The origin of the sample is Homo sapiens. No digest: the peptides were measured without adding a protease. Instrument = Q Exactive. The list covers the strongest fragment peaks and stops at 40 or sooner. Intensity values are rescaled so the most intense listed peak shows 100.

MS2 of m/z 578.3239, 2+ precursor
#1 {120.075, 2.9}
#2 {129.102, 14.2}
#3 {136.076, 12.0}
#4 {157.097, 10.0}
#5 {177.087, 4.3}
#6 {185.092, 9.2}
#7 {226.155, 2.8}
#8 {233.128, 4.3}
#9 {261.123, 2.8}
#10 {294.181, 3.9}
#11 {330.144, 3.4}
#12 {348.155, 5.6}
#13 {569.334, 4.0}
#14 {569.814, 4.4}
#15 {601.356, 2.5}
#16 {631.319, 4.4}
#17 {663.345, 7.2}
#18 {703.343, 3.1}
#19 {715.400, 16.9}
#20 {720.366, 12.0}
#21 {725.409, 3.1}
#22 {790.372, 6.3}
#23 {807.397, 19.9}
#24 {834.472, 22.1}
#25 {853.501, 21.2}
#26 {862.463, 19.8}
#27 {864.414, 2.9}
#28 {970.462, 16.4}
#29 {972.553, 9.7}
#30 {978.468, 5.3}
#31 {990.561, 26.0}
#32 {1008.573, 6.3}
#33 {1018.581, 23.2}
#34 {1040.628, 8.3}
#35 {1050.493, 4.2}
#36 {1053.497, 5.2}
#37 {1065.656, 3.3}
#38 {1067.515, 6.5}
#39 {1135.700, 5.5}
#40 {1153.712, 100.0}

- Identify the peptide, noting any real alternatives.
  HPRPINFKF (99%)

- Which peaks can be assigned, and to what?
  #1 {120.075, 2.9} unassigned
#2 {129.102, 14.2} unassigned
#3 {136.076, 12.0} unassigned
#4 {157.097, 10.0} unassigned
#5 {177.087, 4.3} unassigned
#6 {185.092, 9.2} unassigned
#7 {226.155, 2.8} unassigned
#8 {233.128, 4.3} unassigned
#9 {261.123, 2.8} unassigned
#10 {294.181, 3.9} y2
#11 {330.144, 3.4} unassigned
#12 {348.155, 5.6} unassigned
#13 {569.334, 4.0} unassigned
#14 {569.814, 4.4} p-17^2
#15 {601.356, 2.5} b5
#16 {631.319, 4.4} unassigned
#17 {663.345, 7.2} unassigned
#18 {703.343, 3.1} unassigned
#19 {715.400, 16.9} b6
#20 {720.366, 12.0} unassigned
#21 {725.409, 3.1} int. PRPINF
#22 {790.372, 6.3} unassigned
#23 {807.397, 19.9} unassigned
#24 {834.472, 22.1} a7
#25 {853.501, 21.2} unassigned
#26 {862.463, 19.8} b7
#27 {864.414, 2.9} unassigned
#28 {970.462, 16.4} unassigned
#29 {972.553, 9.7} b8-18
#30 {978.468, 5.3} unassigned
#31 {990.561, 26.0} b8
#32 {1008.573, 6.3} unassigned
#33 {1018.581, 23.2} y8
#34 {1040.628, 8.3} unassigned
#35 {1050.493, 4.2} unassigned
#36 {1053.497, 5.2} unassigned
#37 {1065.656, 3.3} unassigned
#38 {1067.515, 6.5} unassigned
#39 {1135.700, 5.5} unassigned
#40 {1153.712, 100.0} unassigned